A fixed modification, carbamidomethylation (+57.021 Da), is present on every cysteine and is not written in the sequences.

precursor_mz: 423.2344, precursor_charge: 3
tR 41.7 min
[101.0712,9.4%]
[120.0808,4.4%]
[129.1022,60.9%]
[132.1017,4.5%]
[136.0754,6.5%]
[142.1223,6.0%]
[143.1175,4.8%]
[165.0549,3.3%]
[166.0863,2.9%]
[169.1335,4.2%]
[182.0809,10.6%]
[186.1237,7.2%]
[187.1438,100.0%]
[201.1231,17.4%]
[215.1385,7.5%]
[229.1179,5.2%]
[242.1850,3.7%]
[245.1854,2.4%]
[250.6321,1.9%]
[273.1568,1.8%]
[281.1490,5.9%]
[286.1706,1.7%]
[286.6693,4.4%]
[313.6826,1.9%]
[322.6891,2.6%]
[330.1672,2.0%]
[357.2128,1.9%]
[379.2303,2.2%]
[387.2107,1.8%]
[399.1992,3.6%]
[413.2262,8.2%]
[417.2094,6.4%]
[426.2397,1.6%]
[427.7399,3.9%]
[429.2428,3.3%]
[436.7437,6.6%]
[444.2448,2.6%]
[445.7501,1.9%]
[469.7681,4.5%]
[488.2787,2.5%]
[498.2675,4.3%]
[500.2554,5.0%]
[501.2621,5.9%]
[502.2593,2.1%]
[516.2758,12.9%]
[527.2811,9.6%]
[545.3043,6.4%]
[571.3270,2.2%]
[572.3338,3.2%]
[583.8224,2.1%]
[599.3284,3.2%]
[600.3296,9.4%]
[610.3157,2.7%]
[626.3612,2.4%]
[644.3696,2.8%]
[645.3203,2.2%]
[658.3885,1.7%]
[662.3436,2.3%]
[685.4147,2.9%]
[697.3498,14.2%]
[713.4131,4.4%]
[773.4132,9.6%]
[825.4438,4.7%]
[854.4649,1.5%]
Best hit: TIDLKSGSGKVY - confident
PTMs: none
Elemental formula: C56H94N14O19
Explained intensity: 48%
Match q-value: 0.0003
Source protein: Peroxisomal multifunctional enzyme type 2 (HSD17B4, P51659)
Species: Homo sapiens
Order taken from the database: G7-K10
Peak labels:
[101.0712,9.4%] "unknown"
[120.0808,4.4%] "unknown"
[129.1022,60.9%] "unknown"
[132.1017,4.5%] "unknown"
[136.0754,6.5%] "imm Y"
[142.1223,6.0%] "unknown"
[143.1175,4.8%] "unknown"
[165.0549,3.3%] "unknown"
[166.0863,2.9%] "unknown"
[169.1335,4.2%] "unknown"
[182.0809,10.6%] "y1"
[186.1237,7.2%] "GK internal"
[187.1438,100.0%] "a2"
[201.1231,17.4%] "ID-CO internal"
[215.1385,7.5%] "b2"
[229.1179,5.2%] "ID internal"
[242.1850,3.7%] "LK internal"
[245.1854,2.4%] "unknown"
[250.6321,1.9%] "unknown"
[273.1568,1.8%] "KSG internal"
[281.1490,5.9%] "y2"
[286.1706,1.7%] "unknown"
[286.6693,4.4%] "unknown"
[313.6826,1.9%] "unknown"
[322.6891,2.6%] "unknown"
[330.1672,2.0%] "b3"
[357.2128,1.9%] "DLK internal"
[379.2303,2.2%] "unknown"
[387.2107,1.8%] "unknown"
[399.1992,3.6%] "unknown"
[413.2262,8.2%] "y8 2+"
[417.2094,6.4%] "unknown"
[426.2397,1.6%] "unknown"
[427.7399,3.9%] "unknown"
[429.2428,3.3%] "unknown"
[436.7437,6.6%] "unknown"
[444.2448,2.6%] "DLKS internal"
[445.7501,1.9%] "unknown"
[469.7681,4.5%] "y9 2+"
[488.2787,2.5%] "unknown"
[498.2675,4.3%] "unknown"
[500.2554,5.0%] "unknown"
[501.2621,5.9%] "unknown"
[502.2593,2.1%] "unknown"
[516.2758,12.9%] "unknown"
[527.2811,9.6%] "y10 2+"
[545.3043,6.4%] "unknown"
[571.3270,2.2%] "unknown"
[572.3338,3.2%] "unknown"
[583.8224,2.1%] "y11 2+"
[599.3284,3.2%] "unknown"
[600.3296,9.4%] "unknown"
[610.3157,2.7%] "y6"
[626.3612,2.4%] "unknown"
[644.3696,2.8%] "unknown"
[645.3203,2.2%] "unknown"
[658.3885,1.7%] "unknown"
[662.3436,2.3%] "unknown"
[685.4147,2.9%] "unknown"
[697.3498,14.2%] "y7"
[713.4131,4.4%] "unknown"
[773.4132,9.6%] "unknown"
[825.4438,4.7%] "y8"
[854.4649,1.5%] "unknown"

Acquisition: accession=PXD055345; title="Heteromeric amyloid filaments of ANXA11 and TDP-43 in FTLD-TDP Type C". The origin of the sample is Homo sapiens. Sample conditions: material: prefrontal cortex, sarkosyl-insoluble filament extract; clinical group: FTLD-TDP type C; extract: sarkosyl-insoluble, chymotrypsin digest; fraction: 2. The proteins were cleaved with chymotrypsin. Acquired on Q Exactive Plus with HCD.